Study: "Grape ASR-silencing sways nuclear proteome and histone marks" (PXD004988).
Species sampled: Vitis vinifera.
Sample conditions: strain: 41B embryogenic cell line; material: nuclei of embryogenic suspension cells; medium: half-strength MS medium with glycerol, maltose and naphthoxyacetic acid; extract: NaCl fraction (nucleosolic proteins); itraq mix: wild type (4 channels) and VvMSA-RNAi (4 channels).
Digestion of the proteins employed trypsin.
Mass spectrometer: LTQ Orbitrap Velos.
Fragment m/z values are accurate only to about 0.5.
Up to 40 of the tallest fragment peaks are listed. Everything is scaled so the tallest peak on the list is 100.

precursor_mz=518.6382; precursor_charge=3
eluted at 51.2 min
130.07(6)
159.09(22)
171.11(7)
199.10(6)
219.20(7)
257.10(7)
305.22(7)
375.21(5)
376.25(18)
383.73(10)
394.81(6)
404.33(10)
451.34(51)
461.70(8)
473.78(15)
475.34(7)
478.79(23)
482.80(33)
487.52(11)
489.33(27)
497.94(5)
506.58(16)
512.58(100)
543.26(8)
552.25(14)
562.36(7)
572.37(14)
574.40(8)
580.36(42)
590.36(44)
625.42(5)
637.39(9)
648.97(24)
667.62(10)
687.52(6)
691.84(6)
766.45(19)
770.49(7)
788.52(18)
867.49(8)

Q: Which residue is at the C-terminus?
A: The residue is lysine (K).

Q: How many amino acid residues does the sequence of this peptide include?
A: It has 8 residues.

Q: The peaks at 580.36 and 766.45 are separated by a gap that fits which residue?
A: Between the peaks lies a gap of 186.09, matching tryptophan (W), for which the residue mass is 186.08.

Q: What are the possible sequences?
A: [iTRAQ8plex]-ALTPTWEK[iTRAQ8plex]
Probability: 90%
Competing matches: n/a

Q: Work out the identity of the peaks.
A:
* 159.09 = imm(W)
* 376.25 = b1
* 383.73 = y3++
* 394.81 = b5++
* 451.34 = y1
* 473.78 = y5-H2O++
* 478.79 = b6-H2O++
* 482.80 = y5++
* 489.33 = b2
* 512.58 = p-H2O+++
* 543.26 = b7-H2O++
* 552.25 = b7++
* 572.37 = b3-H2O
* 580.36 = y2
* 590.36 = b3
* 687.52 = b4
* 766.45 = y3
* 770.49 = b5-H2O
* 788.52 = b5
* 867.49 = y4

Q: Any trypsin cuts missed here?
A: Missed cleavages: none.

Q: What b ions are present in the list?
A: b1, b2, b3, b4, b5 and b7.

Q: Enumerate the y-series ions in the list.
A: y1, y2, y3, y4 and y5.

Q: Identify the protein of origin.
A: protein disulfide-isomerase (VIT_12s0059g01560, D7TEF8), residues 68 to 75; it is shared, with other genes numbering 3.